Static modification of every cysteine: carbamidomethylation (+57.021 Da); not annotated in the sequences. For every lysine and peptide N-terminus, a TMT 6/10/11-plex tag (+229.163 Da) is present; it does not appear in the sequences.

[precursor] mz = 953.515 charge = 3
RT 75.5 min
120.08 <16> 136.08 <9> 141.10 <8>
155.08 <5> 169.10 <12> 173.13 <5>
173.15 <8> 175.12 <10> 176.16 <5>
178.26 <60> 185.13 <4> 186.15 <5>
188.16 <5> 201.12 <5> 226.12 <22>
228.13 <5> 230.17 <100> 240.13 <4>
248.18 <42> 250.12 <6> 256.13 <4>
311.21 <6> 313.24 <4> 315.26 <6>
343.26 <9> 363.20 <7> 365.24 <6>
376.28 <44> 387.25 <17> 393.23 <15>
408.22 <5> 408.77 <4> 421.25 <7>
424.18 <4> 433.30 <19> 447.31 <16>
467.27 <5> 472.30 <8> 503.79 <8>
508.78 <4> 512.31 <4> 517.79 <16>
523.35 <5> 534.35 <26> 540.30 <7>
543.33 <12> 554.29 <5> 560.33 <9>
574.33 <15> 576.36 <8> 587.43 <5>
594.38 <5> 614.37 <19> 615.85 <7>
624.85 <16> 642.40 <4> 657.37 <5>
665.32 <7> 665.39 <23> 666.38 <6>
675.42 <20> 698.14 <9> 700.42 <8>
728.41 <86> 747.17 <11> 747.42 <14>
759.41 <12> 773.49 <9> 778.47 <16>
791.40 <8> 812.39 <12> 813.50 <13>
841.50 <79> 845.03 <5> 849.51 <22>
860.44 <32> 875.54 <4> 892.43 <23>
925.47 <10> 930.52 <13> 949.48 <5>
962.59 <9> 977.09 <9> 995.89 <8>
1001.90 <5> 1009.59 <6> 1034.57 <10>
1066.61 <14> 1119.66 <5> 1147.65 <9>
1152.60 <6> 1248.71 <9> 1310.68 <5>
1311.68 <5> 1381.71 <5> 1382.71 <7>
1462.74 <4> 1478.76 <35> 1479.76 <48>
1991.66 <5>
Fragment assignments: y1+ +K (376.28), y2+ +G (433.30), y3+ +T (534.35), y4+ +M (665.39), y5+ +L (778.47), y6+ +A (849.51), y7+ +L (962.59), b1+ +K (587.43), b3+ +AD (773.49), b3++ (387.25), b4++ +C (467.27), b5+ +T (1034.57), b5++ (517.79), b6+ +I (1147.65), b6++ (574.33), b7+ +T (1248.71), b7++ (624.85), b10++ +M(+15.99)AD (791.40), b12++ +SD (892.43), b5-H2O++ (508.78), b7-H2O++ (615.85), a6+ (1119.66), whole tag (230.17)
Peptide candidates: {"KADCTITM(+15.99)ADSDLLALMTGK": 0.99}
Modified residues: oxidation on M8
Chemical formula: C113[13C]12H215N26[15N]3O39S3
Intensity explained: 31%
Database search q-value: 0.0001
Protein: Sterol carrier protein 2 (Scp2, G3GW11)
Protein's organism: Cricetulus griseus
Stretches of unproven order: A2-D3, M8-D10, S11-D12

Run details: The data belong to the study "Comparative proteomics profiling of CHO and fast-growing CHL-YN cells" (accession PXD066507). The biological source of the sample is Cricetulus griseus. The protein sample was treated with trypsin for digestion. Recorded with HCD fragmentation (instrument: Orbitrap Fusion Lumos).